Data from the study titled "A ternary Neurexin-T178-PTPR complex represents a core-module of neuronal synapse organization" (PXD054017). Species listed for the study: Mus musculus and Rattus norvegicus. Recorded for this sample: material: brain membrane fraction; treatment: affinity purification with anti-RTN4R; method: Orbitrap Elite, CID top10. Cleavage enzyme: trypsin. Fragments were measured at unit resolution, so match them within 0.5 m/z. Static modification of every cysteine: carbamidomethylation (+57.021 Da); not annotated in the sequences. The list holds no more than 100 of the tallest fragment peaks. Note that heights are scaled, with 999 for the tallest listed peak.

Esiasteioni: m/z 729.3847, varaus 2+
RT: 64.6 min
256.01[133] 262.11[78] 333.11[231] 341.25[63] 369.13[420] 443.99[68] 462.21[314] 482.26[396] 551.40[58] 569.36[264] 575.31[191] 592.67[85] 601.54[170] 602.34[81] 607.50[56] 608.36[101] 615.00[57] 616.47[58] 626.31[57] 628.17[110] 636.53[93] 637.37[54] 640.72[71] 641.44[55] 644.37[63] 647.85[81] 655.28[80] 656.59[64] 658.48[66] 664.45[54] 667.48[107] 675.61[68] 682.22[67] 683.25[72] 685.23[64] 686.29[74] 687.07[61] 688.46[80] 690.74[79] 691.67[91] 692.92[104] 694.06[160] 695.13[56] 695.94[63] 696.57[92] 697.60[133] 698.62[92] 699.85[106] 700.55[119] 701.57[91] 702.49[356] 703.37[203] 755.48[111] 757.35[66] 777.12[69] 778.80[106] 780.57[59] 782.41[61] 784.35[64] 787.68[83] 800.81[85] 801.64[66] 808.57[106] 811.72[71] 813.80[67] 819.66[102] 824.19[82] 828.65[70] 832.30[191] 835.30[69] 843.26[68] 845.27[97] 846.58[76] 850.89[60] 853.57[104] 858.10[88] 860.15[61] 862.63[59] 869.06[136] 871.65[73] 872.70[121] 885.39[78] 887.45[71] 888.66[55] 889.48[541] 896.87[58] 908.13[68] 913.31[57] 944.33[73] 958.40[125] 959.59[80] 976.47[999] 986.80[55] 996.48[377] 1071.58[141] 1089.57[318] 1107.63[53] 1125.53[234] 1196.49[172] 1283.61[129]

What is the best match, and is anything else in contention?
[Formyl]-NLLLSGEQLEASR (prob. 0.90)

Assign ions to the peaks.
256.01 b2; 262.11 y2; 333.11 y3; 341.25 a3; 369.13 b3; 462.21 y4; 482.26 b4; 551.40 b5-H2O; 569.36 b5; 575.31 y5; 608.36 b6-H2O; 626.31 b6; 658.48 y12++; 685.23 y6-H2O; 686.29 y6-NH3; 703.37 y6; 755.48 b7; 832.30 y7; 889.48 y8; 958.40 y9-H2O; 959.59 y9-H2O isotope; 976.47 y9; 996.48 b9; 1089.57 y10; 1107.63 b10-H2O; 1125.53 b10; 1196.49 b11; 1283.61 b12

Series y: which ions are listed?
y2, y3, y4, y5, y6, y7, y8, y9, y10 and y12.

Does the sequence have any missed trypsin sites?
The peptide contains none.

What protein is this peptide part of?
Sideroflexin-3 (Sfxn3, Q91V61, Mus musculus), residues 35 to 47.

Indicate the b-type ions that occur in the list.
b2, b3, b4, b5, b6, b7, b9, b10, b11 and b12.